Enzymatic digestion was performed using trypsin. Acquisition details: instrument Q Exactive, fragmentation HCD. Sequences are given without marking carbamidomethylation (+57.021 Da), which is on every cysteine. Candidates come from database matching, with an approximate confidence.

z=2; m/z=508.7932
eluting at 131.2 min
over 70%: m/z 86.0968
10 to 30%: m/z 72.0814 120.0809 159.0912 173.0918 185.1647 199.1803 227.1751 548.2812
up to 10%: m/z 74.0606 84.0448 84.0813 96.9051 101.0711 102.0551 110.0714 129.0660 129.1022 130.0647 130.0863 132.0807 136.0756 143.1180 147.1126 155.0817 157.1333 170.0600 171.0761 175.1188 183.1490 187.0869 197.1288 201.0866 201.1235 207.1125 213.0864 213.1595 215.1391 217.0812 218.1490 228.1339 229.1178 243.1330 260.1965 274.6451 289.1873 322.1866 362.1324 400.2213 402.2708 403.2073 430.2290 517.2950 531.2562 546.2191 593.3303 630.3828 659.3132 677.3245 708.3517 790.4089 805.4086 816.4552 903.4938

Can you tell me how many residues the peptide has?
Length: 8 residues.

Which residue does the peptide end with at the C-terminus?
R, that is, arginine.

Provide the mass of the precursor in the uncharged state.
That works out to 1015.572 Da: (m/z − 1.00728) × 2.

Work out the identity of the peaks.
- 84.04: imm(E-H2O)
- 86.10: imm(L/I)
- 102.06: imm(E)
- 120.08: imm(F)
- 175.12: y1
- 199.18: a2
- 215.14: internal LE-CO
- 227.18: b2
- 243.13: internal LE
- 274.65: y4++
- 322.19: y2
- 531.26: y4-NH3
- 548.28: y4
- 659.31: y5-H2O
- 677.32: y5
- 790.41: y6
- 903.49: y7

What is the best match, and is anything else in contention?
ILLEPEFR 99%
Apparently also in the isolation window: AEWLDLAAK, 2+, precursor 508.77. Ions: y1 147.11, b2 201.09, y2 218.15, y3 289.19, y4 402.27, y5 517.30, y6 630.38, y7 816.46